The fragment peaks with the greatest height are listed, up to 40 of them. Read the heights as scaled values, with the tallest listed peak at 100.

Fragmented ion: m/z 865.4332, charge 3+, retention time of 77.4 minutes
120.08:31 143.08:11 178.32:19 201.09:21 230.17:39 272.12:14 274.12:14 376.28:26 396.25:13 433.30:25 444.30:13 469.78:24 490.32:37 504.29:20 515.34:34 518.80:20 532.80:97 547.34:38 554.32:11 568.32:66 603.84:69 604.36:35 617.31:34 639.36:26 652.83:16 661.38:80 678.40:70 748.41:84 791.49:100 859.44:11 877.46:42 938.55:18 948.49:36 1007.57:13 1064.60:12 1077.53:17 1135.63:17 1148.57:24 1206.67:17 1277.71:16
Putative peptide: [+229.1629]-TLAYLFS[+79.9663]GAAAAAEAESGGGGGK[+229.1629] (0.99)
Mods: a TMT 6/10/11-plex tag on the N-terminus, phosphorylation on S7 and a TMT 6/10/11-plex tag on K23
Backbone bonds with an ion: 16 of 22
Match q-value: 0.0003
Stretches of unproven order: T1-L2, S7-A12
Marked peaks: 120.08 is imm(F) | 143.08 is internal-AA | 201.09 is internal-AE | 230.17 is cleaved tag | 272.12 is internal-AAE | 376.28 is y1 | 433.30 is y2 | 444.30 is b2 | 490.32 is y3 | 515.34 is b3 | 547.34 is y4 | 604.36 is y5 | 661.38 is y6 | 678.40 is b4 | 748.41 is y7 | 791.49 is b5 | 877.46 is y8 | 938.55 is b6 | 948.49 is y9 | 1007.57 is b7-H3PO4 | 1064.60 is b8-H3PO4 | 1077.53 is y10 | 1135.63 is b9-H3PO4 | 1148.57 is y11 | 1206.67 is b10-H3PO4 | 1277.71 is b11-H3PO4

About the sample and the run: Sample origin: Mus musculus. Conditions of this sample: strain: C57BL/6J; material: quadriceps muscle; extract: TiO2 phosphopeptide enrichment (acetyl-lysine flow-through); sex: female; mixed groups: young, aged, aged + Corylin, pooled reference. Proteolysis: trypsin. Acquisition was done on Orbitrap Fusion Lumos.